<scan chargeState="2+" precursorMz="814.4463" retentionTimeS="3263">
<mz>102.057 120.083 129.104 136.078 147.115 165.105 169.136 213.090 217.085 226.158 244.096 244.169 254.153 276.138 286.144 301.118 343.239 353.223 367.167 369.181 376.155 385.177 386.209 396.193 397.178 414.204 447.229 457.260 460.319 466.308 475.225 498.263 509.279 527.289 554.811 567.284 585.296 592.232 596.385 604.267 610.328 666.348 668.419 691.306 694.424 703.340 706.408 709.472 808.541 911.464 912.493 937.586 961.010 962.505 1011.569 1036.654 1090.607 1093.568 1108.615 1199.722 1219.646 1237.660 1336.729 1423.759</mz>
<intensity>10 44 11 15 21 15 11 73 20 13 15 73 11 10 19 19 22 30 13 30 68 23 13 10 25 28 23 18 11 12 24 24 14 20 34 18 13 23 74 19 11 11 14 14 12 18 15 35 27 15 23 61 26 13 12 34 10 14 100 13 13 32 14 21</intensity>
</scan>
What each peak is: 147.115 y(1)+, 244.169 y(2)+, 343.239 y(3)+, 596.385 y(6)+, 709.472 y(7)+, 808.541 y(8)+, 937.586 y(9)+, 1036.654 y(10)+, 1199.722 y(11)+, 706.408 y(13)++, 217.085 b(2)+, 592.232 b(5)+, 691.306 b(6)+, 129.104 y(1)-H2O+, 226.158 y(2)-H2O+, 286.144 a(3)+, 254.153 internal-PGV, 353.223 internal-PGVV, 376.155 internal-PDY, 475.225 internal-PDYV, 604.267 internal-PDYVE, 703.340 internal-PDYVEV, 102.057 imm(E), 136.078 imm(Y)
Best match: TDPDYVEVLPGVVPK
Est. probability: 0.99
Could also be: n/a
Monoisotopic mass: 1626.8505 Da
Explained intensity: 44%
Backbone bonds with an ion: 10 of 14
Precursor neutral mass: 1626.878 Da

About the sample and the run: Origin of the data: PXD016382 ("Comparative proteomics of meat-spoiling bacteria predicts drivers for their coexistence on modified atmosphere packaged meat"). Conditions of this sample: material: bacterial cells; medium: meat simulation medium; time: exponential growth phase. Proteins were subjected to digestion with trypsin. The fragmentation method was HCD, and the measurements were made on Q Exactive HF-X.